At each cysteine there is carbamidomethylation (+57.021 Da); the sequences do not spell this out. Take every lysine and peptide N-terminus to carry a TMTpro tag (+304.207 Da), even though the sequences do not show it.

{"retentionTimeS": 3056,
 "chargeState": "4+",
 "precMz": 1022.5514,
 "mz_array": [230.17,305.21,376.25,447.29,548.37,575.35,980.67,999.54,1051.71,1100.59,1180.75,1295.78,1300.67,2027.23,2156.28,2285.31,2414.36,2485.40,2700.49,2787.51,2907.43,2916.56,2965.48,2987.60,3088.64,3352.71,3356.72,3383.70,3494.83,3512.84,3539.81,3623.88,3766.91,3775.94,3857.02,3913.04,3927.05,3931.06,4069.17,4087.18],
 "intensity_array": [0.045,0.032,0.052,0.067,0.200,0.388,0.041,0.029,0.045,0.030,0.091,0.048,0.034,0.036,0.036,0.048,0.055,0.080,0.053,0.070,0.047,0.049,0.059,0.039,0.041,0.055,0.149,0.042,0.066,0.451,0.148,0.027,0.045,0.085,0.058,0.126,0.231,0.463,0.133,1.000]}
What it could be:
- AAQPPTETAESSQAEEEKEAVDEAKPK | 99%
Chemical formula: C151[13C]28H292N36[15N]8O62
Monoisotopic mass: 4086.1751 Da
Cleavages seen: 18 of 26
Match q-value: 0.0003
Measured neutral mass: 4086.176 Da
Ion assignments: 4087.18 [parent] | 3512.84 [y24] | 575.35 [b3] | 548.37 [y2] | 3539.81 [b25] | 1180.75 [y5] | 2485.40 [y14] | 2787.51 [y17] | 447.29 [b2] | 3494.83 [y24-H2O] | 2414.36 [y13] | 2700.49 [y16] | 376.25 [b1] | 2916.56 [y18] | 1295.78 [y6] | 2285.31 [y12] | 2907.43 [b22] | 1051.71 [y4] | 3088.64 [y20] | 980.67 [y3] | 2987.60 [y19] | 2027.23 [y10] | 2156.28 [y11] | 1300.67 [b10] | 305.21 [tag ion] | 1100.59 [b8] | 999.54 [b7] | 3623.88 [y25-NH3]

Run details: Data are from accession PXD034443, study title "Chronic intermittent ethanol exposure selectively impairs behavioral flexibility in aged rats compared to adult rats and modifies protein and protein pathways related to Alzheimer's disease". Sample: Rattus norvegicus. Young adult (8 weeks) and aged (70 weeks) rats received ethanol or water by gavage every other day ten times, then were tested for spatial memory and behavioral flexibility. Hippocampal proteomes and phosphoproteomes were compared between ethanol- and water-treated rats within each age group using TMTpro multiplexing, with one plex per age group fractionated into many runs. Sample details: material: hippocampus; time: young adult (8 weeks old at start); tmt mix: ethanol gavage and water gavage rats; fraction: 19. The proteins underwent trypsin digestion. The instrument was Q Exactive HF.